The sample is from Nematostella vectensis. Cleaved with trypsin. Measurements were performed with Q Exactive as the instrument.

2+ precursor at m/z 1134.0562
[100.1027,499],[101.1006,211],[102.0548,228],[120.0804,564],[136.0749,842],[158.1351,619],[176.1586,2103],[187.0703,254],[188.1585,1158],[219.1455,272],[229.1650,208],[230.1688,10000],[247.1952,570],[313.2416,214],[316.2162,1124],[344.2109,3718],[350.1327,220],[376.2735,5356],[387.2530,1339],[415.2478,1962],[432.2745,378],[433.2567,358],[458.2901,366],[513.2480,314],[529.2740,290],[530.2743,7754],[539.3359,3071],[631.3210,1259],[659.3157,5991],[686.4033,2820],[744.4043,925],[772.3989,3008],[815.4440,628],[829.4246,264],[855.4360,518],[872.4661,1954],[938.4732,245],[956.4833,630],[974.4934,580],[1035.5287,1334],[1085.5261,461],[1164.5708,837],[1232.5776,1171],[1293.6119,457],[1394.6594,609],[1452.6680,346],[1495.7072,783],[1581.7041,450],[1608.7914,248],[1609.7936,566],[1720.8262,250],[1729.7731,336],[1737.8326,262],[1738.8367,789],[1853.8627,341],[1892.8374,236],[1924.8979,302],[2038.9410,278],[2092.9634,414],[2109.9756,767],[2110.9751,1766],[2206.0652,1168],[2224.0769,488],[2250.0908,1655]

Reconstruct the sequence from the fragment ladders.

The 2+ precursor ion, m/z 1134.0562, has neutral mass 2266.098 Da.

The y ions, taken from the C-terminus, build up from water plus a proton (19.018):
y1 376.2735: +357.2557 = K(+229.16)
y2 539.3359: +163.0624 = Y
y3 686.4033: +147.0674 = F
y4 815.4440: +129.0407 = E
y5 872.4661: +57.0221 = G
y6 1035.5287: +163.0626 = Y
y7 1164.5708: +129.0421 = E
y8 1293.6119: +129.0411 = E
y9 1394.6594: +101.0475 = T
y10 1495.7072: +101.0478 = T
y11 1608.7914: +113.0842 = L/I
y12 1737.8326: +129.0412 = E
Beyond the last y ion, up to the whole peptide (MH+): 529.27 = a gap that fits H + Y, or N + W, after taking off the terminal +229.16 (order open)

b series read N-terminus first; origin at a proton (1.007):
b1 344.2109: +343.2036 = N with the terminal +229.16
b2 415.2478: +71.0369 = A
b3 530.2743: +115.0265 = D
b4 659.3157: +129.0414 = E
b5 772.3989: +113.0832 = L/I
b7 974.4934: +202.0945 = a gap that fits A + M, or T + T (order open)
b9 1232.5776: +258.0842 = maybe E + E
b11 1452.6680: +220.0904 = a gap that fits G + Y (order open)
b12 1581.7041: +129.0361 = E
Last b -> MH+ - H2O (whole peptide): 667.39 = an open gap

The spectrum matches [+229.1629]-NADEITTEEYGEFYK[+229.1629], whose calculated mass is 2266.105 Da. The ladders do not distinguish L from I.

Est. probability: 99%
Annotation: y1 376.27 | y2 539.34 | y3 686.40 | y4 815.44 | y5 872.47 | y6 1035.53 | y7 1164.57 | y8 1293.61 | y9 1394.66 | y10 1495.71 | y11 1608.79 | y12 1737.83 | b1 344.21 | b2 415.25 | b3 530.27 | b4 659.32 | b5 772.40 | b7 974.49 | b9 1232.58 | b11 1452.67 | b12 1581.70 | b3-NH3 513.25 | b6-H2O 855.44 | b7-H2O 956.48 | b8-H2O 1085.53 | a1 316.22 | a2 387.25 | a4 631.32 | a5 744.40 | AD internal 187.07 | EYG internal 350.13 | immonium E 102.05 | immonium F 120.08 | immonium Y 136.07 | whole tag 230.17